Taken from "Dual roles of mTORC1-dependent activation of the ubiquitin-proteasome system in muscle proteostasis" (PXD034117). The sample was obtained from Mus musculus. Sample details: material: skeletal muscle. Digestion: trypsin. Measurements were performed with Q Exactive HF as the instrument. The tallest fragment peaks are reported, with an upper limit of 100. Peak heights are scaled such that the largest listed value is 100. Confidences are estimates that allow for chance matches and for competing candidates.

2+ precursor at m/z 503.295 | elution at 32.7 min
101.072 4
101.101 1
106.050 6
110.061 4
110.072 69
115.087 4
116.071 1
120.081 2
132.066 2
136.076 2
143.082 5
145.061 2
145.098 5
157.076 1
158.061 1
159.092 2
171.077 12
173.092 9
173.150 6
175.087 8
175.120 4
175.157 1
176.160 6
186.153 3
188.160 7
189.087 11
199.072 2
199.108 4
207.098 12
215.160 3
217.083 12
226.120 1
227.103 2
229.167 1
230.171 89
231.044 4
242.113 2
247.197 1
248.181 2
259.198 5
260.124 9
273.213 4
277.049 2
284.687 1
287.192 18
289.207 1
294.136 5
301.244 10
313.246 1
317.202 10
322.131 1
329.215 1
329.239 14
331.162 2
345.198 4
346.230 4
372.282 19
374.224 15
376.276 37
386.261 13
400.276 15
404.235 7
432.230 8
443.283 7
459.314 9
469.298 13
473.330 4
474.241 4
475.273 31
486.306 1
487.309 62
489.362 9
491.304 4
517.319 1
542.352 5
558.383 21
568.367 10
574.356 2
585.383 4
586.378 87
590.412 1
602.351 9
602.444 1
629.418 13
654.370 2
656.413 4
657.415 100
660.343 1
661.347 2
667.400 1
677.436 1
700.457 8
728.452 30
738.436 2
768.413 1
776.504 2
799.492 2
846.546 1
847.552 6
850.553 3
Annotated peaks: [(106.050, "y1 +S"), (207.098, "y2 +T"), (329.239, "b1 +(tmt)-V"), (386.261, "b2 +G"), (487.309, "b3 +T"), (586.378, "b4 +V"), (657.415, "b5 +A"), (728.452, "b6 +A"), (799.492, "b7 +A"), (189.087, "y2-H2O"), (260.124, "y3-H2O"), (331.162, "y4-H2O"), (469.298, "b3-H2O"), (568.367, "b4-H2O"), (301.244, "a1"), (459.314, "a3"), (558.383, "a4"), (629.418, "a5"), (700.457, "a6"), (230.171, "cleaved tag")]
Match: (tmt)-VGTVAAATS, probability 0.99
Modifications: a TMT 6/10/11-plex tag on the N-terminus | Cleavages seen: 8 of 8 | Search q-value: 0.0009 | From protein: Polyadenylate-binding protein (Pabpc4, Q6PHQ9) | Location: 652-660